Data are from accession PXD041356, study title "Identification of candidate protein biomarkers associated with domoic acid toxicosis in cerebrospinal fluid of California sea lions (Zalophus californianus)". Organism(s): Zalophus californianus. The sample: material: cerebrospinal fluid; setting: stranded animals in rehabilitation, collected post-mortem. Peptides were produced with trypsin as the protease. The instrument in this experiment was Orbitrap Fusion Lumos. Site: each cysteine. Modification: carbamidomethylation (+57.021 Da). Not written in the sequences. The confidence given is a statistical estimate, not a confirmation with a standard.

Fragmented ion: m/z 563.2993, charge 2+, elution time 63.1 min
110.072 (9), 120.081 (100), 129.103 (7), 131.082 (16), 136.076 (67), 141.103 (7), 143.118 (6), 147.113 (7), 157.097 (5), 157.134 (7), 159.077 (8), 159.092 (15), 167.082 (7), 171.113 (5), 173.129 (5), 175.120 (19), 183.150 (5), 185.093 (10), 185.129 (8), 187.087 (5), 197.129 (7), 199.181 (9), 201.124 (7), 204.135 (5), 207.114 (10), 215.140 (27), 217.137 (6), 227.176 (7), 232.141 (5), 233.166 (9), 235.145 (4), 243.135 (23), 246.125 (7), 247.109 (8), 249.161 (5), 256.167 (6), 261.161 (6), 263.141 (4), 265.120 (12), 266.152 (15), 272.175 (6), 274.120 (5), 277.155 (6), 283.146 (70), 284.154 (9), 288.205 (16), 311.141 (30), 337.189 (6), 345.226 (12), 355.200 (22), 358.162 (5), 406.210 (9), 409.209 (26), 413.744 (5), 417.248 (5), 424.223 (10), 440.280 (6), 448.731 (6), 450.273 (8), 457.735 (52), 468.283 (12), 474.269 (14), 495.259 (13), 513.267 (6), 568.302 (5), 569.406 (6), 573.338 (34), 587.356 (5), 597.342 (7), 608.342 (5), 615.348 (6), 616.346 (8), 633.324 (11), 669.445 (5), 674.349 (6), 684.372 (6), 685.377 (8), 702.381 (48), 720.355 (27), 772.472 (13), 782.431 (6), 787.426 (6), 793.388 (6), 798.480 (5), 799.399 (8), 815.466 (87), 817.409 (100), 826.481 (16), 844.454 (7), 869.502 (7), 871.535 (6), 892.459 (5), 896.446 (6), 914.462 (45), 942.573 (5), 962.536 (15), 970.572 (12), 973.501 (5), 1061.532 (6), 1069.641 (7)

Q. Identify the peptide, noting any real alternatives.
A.
1. YFLEVEIGR - 0.90

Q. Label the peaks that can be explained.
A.
- y1, 175.120
- y2, 232.141
- y3, 345.226
- y4, 474.269
- y5, 573.338
- y6, 702.381
- y7, 815.466
- y8, 962.536
- b2, 311.141
- b3, 424.223
- y6-H2O, 684.372
- b3-H2O, 406.210
- a2, 283.146
- int EVE, 358.162
- imm. F, 120.081
- imm. Y, 136.076

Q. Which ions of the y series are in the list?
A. y1, y2, y3, y4, y5, y6, y7 and y8.

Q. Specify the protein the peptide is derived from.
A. Cystatin-C-like (LOC113937592, A0A6J2C4F2), residues 91 to 99.

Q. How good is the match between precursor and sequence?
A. With a calculated m/z of 563.3006, the error comes to -2.3 ppm.